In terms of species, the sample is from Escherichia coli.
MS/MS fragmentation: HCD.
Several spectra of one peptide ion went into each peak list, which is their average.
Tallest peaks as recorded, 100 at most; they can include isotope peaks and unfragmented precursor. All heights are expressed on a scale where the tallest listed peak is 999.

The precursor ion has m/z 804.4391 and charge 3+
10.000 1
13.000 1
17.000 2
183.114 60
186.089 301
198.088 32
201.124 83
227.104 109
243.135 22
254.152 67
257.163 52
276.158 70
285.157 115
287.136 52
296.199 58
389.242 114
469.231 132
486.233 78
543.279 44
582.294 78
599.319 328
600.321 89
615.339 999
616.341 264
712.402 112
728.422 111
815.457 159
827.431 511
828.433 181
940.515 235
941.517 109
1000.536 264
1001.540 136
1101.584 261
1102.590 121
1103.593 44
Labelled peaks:
ion	m/z
int(LS-H2O)	183.114
b2	186.089
int(LS)	201.124
int(PE)	227.104
int(EL)	243.135
a3	257.163
y2	276.158
b3	285.157
int(TGQ)	287.136
y3	389.242
int(PELE)	469.231
b5	486.233
b6-NH3	582.294
b6	599.319
b6 isotope	600.321
y5	615.339
y5 isotope	616.341
b7	712.402
y6	728.422
y7	815.457
b8	827.431
b8 isotope	828.433
b9	940.515
b9 isotope	941.517
y9	1000.536
y9 isotope	1001.540
y10	1101.584
y10 isotope	1102.590
y10 2nd isotope	1103.593
Assignment: [+57.0215]-AGVSNLLDILSAVTGQSIPELEK
Confidence: confident, 99%
Modified residues: carbamidomethylation on the N-terminus | Molecular formula: C105H179N27O37 | Calculated mass: 2410.2955 Da | Source protein: Tryptophan--tRNA ligase (trpS, P00954) | Taxon: Escherichia coli | Order taken from the database: A1-G2, S4-N5, L10-V13, G15-Q16, P19-E20, E22-K23